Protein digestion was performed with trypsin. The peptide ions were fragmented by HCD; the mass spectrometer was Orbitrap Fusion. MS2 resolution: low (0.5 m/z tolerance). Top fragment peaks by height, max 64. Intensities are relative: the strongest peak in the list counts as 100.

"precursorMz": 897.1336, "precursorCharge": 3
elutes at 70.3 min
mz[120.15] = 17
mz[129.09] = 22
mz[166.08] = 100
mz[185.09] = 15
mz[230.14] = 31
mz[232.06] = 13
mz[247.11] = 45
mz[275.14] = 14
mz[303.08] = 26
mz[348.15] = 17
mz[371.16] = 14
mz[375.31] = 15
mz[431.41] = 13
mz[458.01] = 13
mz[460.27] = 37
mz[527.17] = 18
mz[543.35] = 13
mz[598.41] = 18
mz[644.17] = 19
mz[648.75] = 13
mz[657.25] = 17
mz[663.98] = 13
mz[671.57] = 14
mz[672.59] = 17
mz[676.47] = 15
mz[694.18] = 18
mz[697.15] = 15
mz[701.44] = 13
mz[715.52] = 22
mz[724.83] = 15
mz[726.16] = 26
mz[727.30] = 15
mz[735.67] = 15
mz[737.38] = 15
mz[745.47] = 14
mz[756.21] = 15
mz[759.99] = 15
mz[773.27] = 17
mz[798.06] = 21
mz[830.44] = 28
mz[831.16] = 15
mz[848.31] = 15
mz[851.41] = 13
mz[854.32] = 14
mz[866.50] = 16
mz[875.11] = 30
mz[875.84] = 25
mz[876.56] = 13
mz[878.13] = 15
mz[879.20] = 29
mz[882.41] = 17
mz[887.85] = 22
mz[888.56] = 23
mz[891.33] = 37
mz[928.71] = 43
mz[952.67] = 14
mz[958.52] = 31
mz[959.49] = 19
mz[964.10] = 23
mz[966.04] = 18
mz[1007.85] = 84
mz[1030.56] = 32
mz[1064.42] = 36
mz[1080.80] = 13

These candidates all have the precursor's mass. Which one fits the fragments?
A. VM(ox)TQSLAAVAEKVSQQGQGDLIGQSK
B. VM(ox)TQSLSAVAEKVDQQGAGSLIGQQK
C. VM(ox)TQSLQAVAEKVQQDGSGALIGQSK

B: VM(ox)TQSLSAVAEKVDQQGAGSLIGQQK.

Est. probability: 99%
Peak assignments:
1007.85 → y20^2+
247.11 → b2
928.71 → y18^2+
460.27 → y4
891.33 → precursor-H2O^3+
1064.42 → y21^2+
958.52 → y10
879.20 → y17^2+
830.44 → y8
964.10 → y19^2+
959.49 → y10 isotope
348.15 → b3
773.27 → y7
866.50 → b16^2+
676.47 → b6
275.14 → y2